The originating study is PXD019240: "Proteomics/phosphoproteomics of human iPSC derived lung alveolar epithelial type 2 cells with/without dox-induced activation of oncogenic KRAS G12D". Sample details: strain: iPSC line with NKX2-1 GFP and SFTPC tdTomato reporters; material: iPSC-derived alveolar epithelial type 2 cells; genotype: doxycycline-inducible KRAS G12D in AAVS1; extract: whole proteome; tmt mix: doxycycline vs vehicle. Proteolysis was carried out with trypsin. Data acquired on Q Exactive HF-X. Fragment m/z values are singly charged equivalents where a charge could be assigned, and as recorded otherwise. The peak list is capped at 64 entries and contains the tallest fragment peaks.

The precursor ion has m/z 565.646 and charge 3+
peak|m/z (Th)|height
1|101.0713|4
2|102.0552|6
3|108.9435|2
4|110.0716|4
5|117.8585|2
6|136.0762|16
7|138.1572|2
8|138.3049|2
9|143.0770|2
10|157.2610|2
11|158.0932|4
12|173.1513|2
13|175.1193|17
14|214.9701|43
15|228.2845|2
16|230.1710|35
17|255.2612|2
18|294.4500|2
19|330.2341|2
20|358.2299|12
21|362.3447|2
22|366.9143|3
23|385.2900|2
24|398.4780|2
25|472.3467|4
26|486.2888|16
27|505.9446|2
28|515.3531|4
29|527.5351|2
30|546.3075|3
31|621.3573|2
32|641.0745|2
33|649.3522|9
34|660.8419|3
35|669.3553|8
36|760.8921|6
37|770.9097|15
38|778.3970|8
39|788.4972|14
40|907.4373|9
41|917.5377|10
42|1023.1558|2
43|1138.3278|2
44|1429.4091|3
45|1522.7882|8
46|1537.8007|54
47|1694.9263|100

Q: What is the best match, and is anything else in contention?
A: (tmt)-QQYEEQQK(tmt)R (confidence 99%)

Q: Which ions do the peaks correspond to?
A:
175.1193 → y1
788.4972 → y4
917.5377 → y5
669.3553 → y8²⁺
358.2299 → b1
486.2888 → b2
649.3522 → b3
778.3970 → b4
907.4373 → b5
158.0932 → y1-NH3
515.3531 → y2-NH3
660.8419 → y8-NH3²⁺
330.2341 → a1
621.3573 → a3
1694.9263 → parent
101.0713 → immonium Q
102.0552 → immonium E
136.0762 → immonium Y
230.1710 → cleaved tag

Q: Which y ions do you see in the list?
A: y1, y4, y5 and y8.